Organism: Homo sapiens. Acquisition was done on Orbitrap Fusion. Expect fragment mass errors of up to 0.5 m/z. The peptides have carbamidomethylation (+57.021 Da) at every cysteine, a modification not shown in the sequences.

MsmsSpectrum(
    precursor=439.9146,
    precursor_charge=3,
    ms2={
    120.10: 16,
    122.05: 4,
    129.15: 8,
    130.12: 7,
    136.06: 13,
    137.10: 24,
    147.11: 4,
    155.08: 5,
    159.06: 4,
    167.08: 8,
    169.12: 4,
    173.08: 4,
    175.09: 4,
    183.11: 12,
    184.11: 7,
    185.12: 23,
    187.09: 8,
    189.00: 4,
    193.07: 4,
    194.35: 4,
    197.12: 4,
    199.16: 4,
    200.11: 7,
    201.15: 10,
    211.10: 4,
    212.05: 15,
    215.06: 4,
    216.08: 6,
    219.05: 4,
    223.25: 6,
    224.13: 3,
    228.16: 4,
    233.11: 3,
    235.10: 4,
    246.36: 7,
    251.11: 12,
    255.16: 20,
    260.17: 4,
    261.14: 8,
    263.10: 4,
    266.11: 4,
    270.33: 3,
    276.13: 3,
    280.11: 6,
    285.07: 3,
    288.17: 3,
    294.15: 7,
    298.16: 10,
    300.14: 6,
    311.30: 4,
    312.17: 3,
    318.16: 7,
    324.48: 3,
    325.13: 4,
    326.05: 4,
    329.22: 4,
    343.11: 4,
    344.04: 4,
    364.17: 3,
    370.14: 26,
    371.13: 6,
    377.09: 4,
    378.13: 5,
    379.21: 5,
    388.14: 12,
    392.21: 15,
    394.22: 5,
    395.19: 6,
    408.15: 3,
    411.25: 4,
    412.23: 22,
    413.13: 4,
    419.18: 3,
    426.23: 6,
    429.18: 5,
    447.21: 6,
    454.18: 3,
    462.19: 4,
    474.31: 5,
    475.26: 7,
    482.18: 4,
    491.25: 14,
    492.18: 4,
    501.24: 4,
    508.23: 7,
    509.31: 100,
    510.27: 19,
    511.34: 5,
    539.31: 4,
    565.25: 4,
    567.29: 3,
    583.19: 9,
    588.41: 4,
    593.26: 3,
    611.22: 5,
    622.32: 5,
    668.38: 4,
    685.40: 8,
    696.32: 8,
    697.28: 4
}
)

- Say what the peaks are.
  y1 = 185.12; y4^2 = 255.16; y2 = 298.16; b3 = 379.21; y3 = 412.23; y3 iso1 = 413.13; y4-18 = 491.25; y4-18 iso1 = 492.18; y4 = 509.31; y4 iso1 = 510.27; y5 = 622.32; b6 = 696.32; b6 iso1 = 697.28

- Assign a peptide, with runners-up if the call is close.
  IK(+8.01)EGMEIPNLR(+10.01)
Conf.: secure, 99%